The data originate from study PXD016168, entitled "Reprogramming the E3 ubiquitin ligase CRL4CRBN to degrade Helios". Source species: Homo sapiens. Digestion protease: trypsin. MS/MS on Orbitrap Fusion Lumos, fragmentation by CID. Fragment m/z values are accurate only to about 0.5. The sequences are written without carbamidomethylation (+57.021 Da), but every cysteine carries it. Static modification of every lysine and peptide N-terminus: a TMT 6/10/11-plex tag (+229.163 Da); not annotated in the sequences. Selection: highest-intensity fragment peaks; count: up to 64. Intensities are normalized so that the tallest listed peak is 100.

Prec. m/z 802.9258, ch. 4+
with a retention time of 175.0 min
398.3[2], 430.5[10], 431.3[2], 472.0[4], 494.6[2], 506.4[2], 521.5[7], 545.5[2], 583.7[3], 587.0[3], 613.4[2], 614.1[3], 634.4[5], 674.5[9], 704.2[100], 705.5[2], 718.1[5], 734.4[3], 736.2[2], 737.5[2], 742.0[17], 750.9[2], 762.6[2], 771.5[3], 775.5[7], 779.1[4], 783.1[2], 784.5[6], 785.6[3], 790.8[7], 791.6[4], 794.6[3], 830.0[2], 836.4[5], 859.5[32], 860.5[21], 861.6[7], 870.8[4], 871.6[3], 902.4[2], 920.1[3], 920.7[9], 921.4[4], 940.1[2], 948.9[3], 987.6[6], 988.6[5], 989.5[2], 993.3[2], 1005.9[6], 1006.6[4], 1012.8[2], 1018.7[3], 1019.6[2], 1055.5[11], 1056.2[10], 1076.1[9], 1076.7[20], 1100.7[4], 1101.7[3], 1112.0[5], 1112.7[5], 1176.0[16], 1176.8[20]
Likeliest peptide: DVNLRPEQLGDICVGNVLQPGAGAIM(ox)AR 90%
Modified residues: oxidation on M26
Formula: C133[13C]4H231N40[15N]O43S2
Calculated mass: 3207.6695 Da
Explained intensity: 24%
Cleavages seen: 7 of 27
Protein match: 3-ketoacyl-CoA thiolase, peroxisomal (ACAA1, P09110)
Species: Homo sapiens
Neutral mass: 3207.674 Da
Order not shown by the fragments: D1-V14, G15-V17, G23-R28
Annotated peaks: y9 2+ = 430.5, y6 = 634.4, y7 = 705.5, y8 = 762.6, y9 = 859.5, y9 isotope = 860.5, b14 2+ = 920.1, y10 = 987.6, b17 2+ = 1055.5, y11 = 1100.7, b19 2+ = 1176.0